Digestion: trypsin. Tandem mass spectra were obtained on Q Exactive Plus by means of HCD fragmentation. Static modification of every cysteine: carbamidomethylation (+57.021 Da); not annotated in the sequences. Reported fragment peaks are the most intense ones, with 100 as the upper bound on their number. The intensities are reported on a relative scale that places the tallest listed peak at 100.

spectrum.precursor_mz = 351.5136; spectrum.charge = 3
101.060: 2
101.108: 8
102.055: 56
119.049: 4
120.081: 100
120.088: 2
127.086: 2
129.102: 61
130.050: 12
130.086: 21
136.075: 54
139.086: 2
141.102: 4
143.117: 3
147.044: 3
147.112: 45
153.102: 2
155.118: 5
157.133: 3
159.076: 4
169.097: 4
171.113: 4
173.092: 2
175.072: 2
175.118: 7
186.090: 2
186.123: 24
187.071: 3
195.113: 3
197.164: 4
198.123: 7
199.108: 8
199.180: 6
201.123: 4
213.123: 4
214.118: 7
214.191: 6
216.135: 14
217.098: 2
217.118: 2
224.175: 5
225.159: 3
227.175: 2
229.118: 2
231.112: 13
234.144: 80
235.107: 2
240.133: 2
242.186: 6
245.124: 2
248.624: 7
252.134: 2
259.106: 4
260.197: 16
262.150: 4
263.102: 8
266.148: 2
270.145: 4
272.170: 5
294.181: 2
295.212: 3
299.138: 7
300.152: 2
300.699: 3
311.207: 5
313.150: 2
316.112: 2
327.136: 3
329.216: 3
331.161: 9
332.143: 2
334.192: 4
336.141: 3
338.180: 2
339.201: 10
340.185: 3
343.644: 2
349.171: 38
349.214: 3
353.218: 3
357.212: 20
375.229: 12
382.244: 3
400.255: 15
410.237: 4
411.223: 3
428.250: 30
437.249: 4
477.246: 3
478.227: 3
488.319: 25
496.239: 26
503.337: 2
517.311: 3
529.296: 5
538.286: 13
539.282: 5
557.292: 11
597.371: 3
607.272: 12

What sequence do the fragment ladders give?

The precursor at m/z 351.5136, charge 3+, has a neutral mass of 1051.519 Da.

y ladder as read from the C-terminus, with water plus a proton (19.018) as the base:
y1 147.112: +128.094 = K
y2 234.144: +87.032 = S
y3 349.171: +115.027 = D
y4 496.239: +147.068 = F
Step from the final y ion to the whole peptide (MH+): 556.29 = a gap, left open

b series read N-terminus first; origin at a proton (1.007):
b2 242.186: +241.179 = a mass that would fit K + L/I
b3 357.212: +115.026 = D
b4 428.250: +71.038 = A
b5 557.292: +129.042 = E

That gives (241.179 Da)DAEFDSK; these steps do not settle the rest.

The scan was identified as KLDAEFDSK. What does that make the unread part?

241.179 Da is KL, whose residues add up to 241.179.
Peptide mass: 1051.519 Da (calculated).

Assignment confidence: secure, 99%
Labelled peaks: 101.108 = a1+, 102.055 = Imm-E, 120.081 = Imm-F, 129.102 = y1-H2O+, 130.086 = y1-NH3+, 147.112 = y1+, 159.076 = int. DA-CO, 187.071 = int. DA, 201.123 = int. LD-CO, 214.191 = a2+, 216.135 = y2-H2O+, 217.118 = y2-NH3+, 224.175 = b2-H2O+, 225.159 = b2-NH3+, 229.118 = int. LD, 234.144 = y2+, 235.107 = int. FD-CO, 242.186 = b2+, 248.624 = y4++, 263.102 = int. FD, 270.145 = b5-H2O++, 300.152 = int. LDA, 316.112 = int. DAE, 329.216 = a3+, 331.161 = y3-H2O+, 332.143 = y3-NH3+, 339.201 = b3-H2O+, 340.185 = b3-NH3+, 349.171 = y3+, 357.212 = b3+, 400.255 = a4+, 410.237 = b4-H2O+, 411.223 = b4-NH3+, 428.250 = b4+, 478.227 = y4-H2O+, 496.239 = y4+, 529.296 = a5+, 539.282 = b5-H2O+, 557.292 = b5+, 607.272 = y5-H2O+